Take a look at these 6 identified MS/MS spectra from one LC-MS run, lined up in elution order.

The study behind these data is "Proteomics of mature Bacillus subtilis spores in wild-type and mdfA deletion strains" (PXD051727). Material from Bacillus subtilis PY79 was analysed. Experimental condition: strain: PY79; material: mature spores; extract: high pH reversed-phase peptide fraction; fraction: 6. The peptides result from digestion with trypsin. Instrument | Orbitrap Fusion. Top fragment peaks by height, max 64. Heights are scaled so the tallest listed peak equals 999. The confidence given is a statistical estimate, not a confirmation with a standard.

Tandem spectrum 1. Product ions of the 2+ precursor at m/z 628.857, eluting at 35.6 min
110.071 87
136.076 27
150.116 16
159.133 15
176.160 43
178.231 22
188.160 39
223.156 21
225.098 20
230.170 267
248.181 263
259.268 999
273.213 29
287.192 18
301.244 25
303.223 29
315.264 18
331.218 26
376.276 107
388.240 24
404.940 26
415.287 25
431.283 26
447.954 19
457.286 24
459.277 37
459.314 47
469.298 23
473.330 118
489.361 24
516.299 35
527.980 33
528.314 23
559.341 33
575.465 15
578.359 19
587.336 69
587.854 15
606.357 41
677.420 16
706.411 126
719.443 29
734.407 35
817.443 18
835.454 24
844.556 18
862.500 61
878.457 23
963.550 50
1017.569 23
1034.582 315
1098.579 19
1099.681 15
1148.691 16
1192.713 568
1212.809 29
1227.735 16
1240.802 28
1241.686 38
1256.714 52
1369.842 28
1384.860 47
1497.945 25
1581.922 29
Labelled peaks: 376.276 is y1, 331.218 is b1, 388.240 is b2, 459.277 is b3, 516.299 is b4, 587.336 is b5, 734.407 is b6, 459.314 is y2-64, 677.420 is y4-64, 862.500 is y7-64, 817.443 is b7-64, 303.223 is a1, 431.283 is a3, 559.341 is a5, 706.411 is a6, 1256.714 is parent, 230.170 is cleaved tag
Peptide: [+229.1629]-TGAGAFM[+15.9949]K[+229.1629]
Estimated probability: 90%
Modifications: a TMT 6/10/11-plex tag on the N-terminus, oxidation on M7 and a TMT 6/10/11-plex tag on K8
Bonds covered: 7 of 7

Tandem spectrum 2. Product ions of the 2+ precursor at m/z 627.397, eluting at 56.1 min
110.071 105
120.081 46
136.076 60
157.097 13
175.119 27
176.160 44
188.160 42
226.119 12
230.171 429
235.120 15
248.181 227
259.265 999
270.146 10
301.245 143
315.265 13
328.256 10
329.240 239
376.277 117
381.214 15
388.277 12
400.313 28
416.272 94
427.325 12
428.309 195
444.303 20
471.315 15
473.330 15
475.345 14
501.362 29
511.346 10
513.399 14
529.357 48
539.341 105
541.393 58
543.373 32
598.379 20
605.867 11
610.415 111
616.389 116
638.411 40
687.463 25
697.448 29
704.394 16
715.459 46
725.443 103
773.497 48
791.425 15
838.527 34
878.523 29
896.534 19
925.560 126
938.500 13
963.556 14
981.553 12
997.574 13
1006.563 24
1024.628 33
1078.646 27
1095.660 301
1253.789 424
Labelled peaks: 376.277 is y1, 539.341 is y2, 638.411 is y3, 725.443 is y4, 838.527 is y5, 925.560 is y6, 329.240 is b1, 416.272 is b2, 529.357 is b3, 616.389 is b4, 715.459 is b5, 878.523 is b6, 511.346 is b3-18, 598.379 is b4-18, 697.448 is b5-18, 301.245 is a1, 388.277 is a2, 501.362 is a3, 687.463 is a5, 1253.789 is parent, 136.076 is Imm-Y, 230.171 is cleaved tag
Peptide: [+229.1629]-VSISVYK[+229.1629]
Estimated probability: 99%
Modifications: a TMT 6/10/11-plex tag on the N-terminus and a TMT 6/10/11-plex tag on K7
Bonds covered: 6 of 6

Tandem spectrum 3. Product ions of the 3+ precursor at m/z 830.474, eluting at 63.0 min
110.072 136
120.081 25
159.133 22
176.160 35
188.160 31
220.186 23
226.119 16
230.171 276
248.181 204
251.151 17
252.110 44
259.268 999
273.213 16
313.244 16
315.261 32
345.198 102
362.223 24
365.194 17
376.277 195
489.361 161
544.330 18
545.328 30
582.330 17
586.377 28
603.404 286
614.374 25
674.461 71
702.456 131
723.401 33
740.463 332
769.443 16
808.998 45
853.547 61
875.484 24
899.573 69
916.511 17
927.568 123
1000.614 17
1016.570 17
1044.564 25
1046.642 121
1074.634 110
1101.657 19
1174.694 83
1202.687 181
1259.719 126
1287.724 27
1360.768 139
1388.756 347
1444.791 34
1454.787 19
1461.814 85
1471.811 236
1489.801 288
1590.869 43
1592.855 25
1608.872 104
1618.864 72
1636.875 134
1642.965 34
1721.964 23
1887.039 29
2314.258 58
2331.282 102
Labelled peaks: 376.277 is y1, 489.361 is y2, 603.404 is y3, 740.463 is y4, 853.547 is y5, 1000.614 is y6, 1101.657 is y7, 1287.724 is y9, 345.198 is b1, 702.456 is b2, 927.568 is b4, 1074.634 is b5, 1202.687 is b6, 1259.719 is b7, 1388.756 is b8, 1489.801 is b9, 1636.875 is b10, 875.484 is b11^2+, 586.377 is y3-17, 362.223 is y4-17^2+, 1618.864 is b10-18, 674.461 is a2, 899.573 is a4, 1046.642 is a5, 1174.694 is a6, 1360.768 is a8, 1461.814 is a9, 1608.872 is a10, 226.119 is internal PQ, 251.151 is internal IH, 252.110 is internal HN, 365.194 is internal IHN, 110.072 is Imm-H, 120.081 is Imm-F, 230.171 is cleaved tag
Peptide: [+229.1629]-DK[+229.1629]PQFQGETFIHNLK[+229.1629]
Estimated probability: 99%
Modifications: a TMT 6/10/11-plex tag on the N-terminus, a TMT 6/10/11-plex tag on K2 and a TMT 6/10/11-plex tag on K15
Bonds covered: 13 of 14

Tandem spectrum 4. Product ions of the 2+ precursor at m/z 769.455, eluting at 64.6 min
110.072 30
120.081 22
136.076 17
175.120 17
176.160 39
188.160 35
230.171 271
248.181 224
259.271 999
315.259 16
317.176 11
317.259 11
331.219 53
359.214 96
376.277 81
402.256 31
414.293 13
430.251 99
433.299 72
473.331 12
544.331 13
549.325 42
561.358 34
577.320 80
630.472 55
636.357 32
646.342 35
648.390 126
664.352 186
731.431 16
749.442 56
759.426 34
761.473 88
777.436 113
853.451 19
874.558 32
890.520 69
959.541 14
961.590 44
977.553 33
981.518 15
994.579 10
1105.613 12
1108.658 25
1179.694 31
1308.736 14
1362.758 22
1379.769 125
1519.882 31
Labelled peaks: 376.277 is y1, 433.299 is y2, 561.358 is y3, 648.390 is y4, 761.473 is y5, 874.558 is y6, 961.590 is y7, 1108.658 is y8, 1179.694 is y9, 359.214 is b1, 430.251 is b2, 577.320 is b3, 664.352 is b4, 777.436 is b5, 890.520 is b6, 977.553 is b7, 1105.613 is b8, 544.331 is y3-17, 646.342 is b4-18, 759.426 is b5-18, 959.541 is b7-18, 331.219 is a1, 402.256 is a2, 549.325 is a3, 636.357 is a4, 749.442 is a5, 120.081 is Imm-F, 230.171 is cleaved tag
Peptide: [+229.1629]-EAFSIISQGK[+229.1629]
Estimated probability: 99%
Modifications: a TMT 6/10/11-plex tag on the N-terminus and a TMT 6/10/11-plex tag on K10
Bonds covered: 9 of 9

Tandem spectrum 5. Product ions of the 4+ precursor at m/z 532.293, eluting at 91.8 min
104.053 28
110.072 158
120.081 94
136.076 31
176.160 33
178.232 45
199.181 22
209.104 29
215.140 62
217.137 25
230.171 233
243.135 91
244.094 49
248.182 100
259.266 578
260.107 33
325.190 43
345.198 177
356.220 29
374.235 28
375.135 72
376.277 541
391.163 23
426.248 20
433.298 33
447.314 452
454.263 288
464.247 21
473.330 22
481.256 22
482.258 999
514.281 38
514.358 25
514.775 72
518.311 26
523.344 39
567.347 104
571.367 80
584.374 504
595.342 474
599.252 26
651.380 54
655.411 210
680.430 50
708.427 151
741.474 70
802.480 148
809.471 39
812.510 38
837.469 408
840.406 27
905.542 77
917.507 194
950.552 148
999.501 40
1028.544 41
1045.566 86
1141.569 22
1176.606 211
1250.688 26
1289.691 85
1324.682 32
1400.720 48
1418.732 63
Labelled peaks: 376.277 is y1, 447.314 is y2, 584.374 is y3, 655.411 is y4, 802.480 is y5, 917.507 is y6, 1045.566 is y7, 1176.606 is y8, 1289.691 is y9, 1418.732 is y10, 345.198 is b1, 482.258 is b2, 595.342 is b3, 708.427 is b4, 837.469 is b5, 950.552 is b6, 1324.682 is b9, 1028.544 is y7-17, 514.281 is y7-18^2+, 514.775 is y7-17^2+, 1400.720 is y10-18, 464.247 is b2-18, 454.263 is a2, 567.347 is a3, 680.430 is a4, 809.471 is a5, 209.104 is internal AH, 215.140 is internal LE-28, 243.135 is internal LE, 244.094 is internal QD, 260.107 is internal MQ, 356.220 is internal LLE, 375.135 is internal MQD, 391.163 is internal QDF, 104.053 is Imm-M, 110.072 is Imm-H, 120.081 is Imm-F, 230.171 is cleaved tag
Peptide: [+229.1629]-DHLLELMQDFAHAK[+229.1629]
Estimated probability: 99%
Modifications: a TMT 6/10/11-plex tag on the N-terminus and a TMT 6/10/11-plex tag on K14
Bonds covered: 13 of 13

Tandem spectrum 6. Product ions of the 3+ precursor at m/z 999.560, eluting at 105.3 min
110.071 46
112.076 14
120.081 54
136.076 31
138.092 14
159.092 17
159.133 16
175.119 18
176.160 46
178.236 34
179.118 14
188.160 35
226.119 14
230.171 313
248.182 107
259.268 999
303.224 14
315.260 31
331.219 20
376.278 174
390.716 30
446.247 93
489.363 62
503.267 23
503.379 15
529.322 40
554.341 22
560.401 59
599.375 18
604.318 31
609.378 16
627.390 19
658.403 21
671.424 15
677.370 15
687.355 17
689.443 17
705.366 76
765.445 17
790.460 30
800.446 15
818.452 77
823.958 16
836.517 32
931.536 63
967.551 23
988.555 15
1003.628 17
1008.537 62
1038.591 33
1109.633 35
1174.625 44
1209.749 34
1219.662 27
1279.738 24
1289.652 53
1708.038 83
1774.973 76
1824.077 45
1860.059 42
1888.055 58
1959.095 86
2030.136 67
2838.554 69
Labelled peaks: 376.278 is y1, 489.363 is y2, 560.401 is y3, 689.443 is y4, 836.517 is y5, 967.551 is y6, 1038.591 is y7, 1109.633 is y8, 1279.738 is y10, 1708.038 is y12, 331.219 is b1, 446.247 is b2, 503.267 is b3, 604.318 is b4, 705.366 is b5, 818.452 is b6, 931.536 is b7, 988.555 is b8, 1174.625 is b10, 1289.652 is b11, 823.958 is b12^2+, 1774.973 is b14, 1888.055 is b15, 1959.095 is b16, 2030.136 is b17, 687.355 is b5-18, 800.446 is b6-18, 303.224 is a1, 677.370 is a5, 790.460 is a6, 1860.059 is a15, 120.081 is Imm-F, 230.171 is cleaved tag
Peptide: [+229.1629]-TDGTTILGADDK[+229.1629]AGLAAMFEAIK[+229.1629]
Estimated probability: 99%
Modifications: a TMT 6/10/11-plex tag on the N-terminus, a TMT 6/10/11-plex tag on K12 and a TMT 6/10/11-plex tag on K23
Bonds covered: 21 of 22